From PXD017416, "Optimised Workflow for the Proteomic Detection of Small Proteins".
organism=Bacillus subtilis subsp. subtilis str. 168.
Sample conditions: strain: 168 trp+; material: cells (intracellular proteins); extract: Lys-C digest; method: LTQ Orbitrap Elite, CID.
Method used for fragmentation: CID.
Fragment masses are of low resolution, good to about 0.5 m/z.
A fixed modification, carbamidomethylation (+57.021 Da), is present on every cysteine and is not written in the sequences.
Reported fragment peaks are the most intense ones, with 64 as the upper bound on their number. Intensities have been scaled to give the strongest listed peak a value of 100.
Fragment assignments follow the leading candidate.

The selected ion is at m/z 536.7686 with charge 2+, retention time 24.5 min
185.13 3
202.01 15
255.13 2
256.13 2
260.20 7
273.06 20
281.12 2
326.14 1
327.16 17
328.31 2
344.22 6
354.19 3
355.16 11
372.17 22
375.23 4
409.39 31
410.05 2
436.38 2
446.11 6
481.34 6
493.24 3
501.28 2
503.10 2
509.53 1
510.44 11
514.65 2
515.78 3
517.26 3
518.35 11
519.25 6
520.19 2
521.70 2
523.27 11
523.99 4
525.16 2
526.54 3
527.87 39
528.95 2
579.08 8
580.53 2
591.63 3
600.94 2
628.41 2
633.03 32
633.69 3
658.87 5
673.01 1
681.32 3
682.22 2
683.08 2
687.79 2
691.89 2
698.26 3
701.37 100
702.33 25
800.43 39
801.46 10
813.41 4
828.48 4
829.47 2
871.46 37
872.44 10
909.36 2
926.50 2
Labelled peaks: y2 +LK 260.20, y3 +D 375.23, y5 +YY 701.37, y6 +V 800.43, y7 +A 871.46, y8^2 +N 493.24, b2 +SN 202.01, b3 +A 273.06, b4 +V 372.17, b6 +YY 698.26, b7 +D 813.41, b2-NH3 185.13, b4-H2O 354.19, b4-NH3 355.16, b5-H2O 517.26, b5-NH3 518.35, b6-NH3 681.32, a4 344.22, p-H2O^2 527.87, y5+i 702.33, y6+i 801.46, y7+i 872.44
Proposed peptide: SNAVYYDLK - 99%
Molecular formula: C49H73N11O16
Calculated mass: 1071.5237 Da
Precursor error: -1.0 ppm
Intensity explained: 65%
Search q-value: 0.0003
Source protein: Riboflavin synthase (ribE, P16440)
Organism: Bacillus subtilis
Measured neutral mass: 1071.523 Da